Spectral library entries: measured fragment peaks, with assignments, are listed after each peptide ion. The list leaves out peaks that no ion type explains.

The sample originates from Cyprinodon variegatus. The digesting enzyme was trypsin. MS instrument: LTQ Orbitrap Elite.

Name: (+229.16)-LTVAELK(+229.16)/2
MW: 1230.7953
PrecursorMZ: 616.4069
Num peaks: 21
230.170 999 cleaved tag
272.160 20 int(TVA)
315.259 201 a1
343.254 253 b1
376.276 239 y1
416.308 38 a2
426.291 33 b2-H2O
444.302 200 b2
489.359 130 y2
515.374 47 a3
525.360 28 b3-H2O
543.369 139 b3
614.407 157 b4
618.401 92 y3
689.441 163 y4
715.458 46 a5
743.449 195 b5
788.507 51 y5
856.533 60 b6
889.556 100 y6
1231.800 360 precursor
Probability: 99%

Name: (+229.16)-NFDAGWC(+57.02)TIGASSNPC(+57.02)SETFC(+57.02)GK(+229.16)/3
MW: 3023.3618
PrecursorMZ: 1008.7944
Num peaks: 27
133.043 146 Imm-C(cam)
159.092 401 Imm-W
230.096 134 int(PC(+57.02)-CO)
230.170 372 cleaved tag
258.090 157 int(PC(+57.02))
344.213 89 b1
345.122 47 int(PC(+57.02)S)
376.276 134 y1
433.297 300 y2
474.166 49 int(PC(+57.02)SE)
593.327 460 y3
606.307 463 b3
677.346 339 b4
734.367 999 b5
740.397 400 y4
841.444 226 y5
892.450 296 a6
920.445 405 b6
970.485 59 y6
1057.514 159 y7
1080.476 232 b7
1137.494 54 y18-NH3++
1163.512 135 b8-H2O
1217.541 67 y8
1294.606 58 b9
1314.599 338 y9
1351.621 75 b10
Probability: 99%